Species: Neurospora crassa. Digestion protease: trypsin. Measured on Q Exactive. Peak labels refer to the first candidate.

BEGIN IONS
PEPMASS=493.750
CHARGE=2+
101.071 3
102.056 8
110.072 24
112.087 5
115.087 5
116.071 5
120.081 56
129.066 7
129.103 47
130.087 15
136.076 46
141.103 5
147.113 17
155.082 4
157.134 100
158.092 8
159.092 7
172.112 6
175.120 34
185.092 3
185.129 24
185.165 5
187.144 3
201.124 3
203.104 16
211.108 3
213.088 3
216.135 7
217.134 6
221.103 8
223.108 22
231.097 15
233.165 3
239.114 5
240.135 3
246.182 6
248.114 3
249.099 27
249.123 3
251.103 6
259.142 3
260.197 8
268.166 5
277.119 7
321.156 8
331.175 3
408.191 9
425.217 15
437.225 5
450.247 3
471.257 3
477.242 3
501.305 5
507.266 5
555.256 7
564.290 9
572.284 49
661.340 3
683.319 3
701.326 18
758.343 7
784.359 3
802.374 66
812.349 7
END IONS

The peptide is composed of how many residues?
8 residues long.

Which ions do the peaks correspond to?
175.120 y1, 425.217 y3, 572.284 y4, 701.326 y5, 802.374 y6, 185.129 b2, 158.092 y1-NH3, 321.156 y2-NH3, 408.191 y3-NH3, 555.256 y4-NH3, 683.319 y5-H2O, 784.359 y6-H2O, 268.166 b3-H2O, 157.134 a2, 203.104 internal-TE-CO, 213.088 internal-TE-H2O, 223.108 internal-SY-CO, 231.097 internal-TE, 249.123 internal-EF-CO, 251.103 internal-SY, 277.119 internal-EF, 102.056 Imm-E, 112.087 Imm-R-NH3, 120.081 Imm-F, 136.076 Imm-Y

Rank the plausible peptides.
AITEFSYR
How sure: firm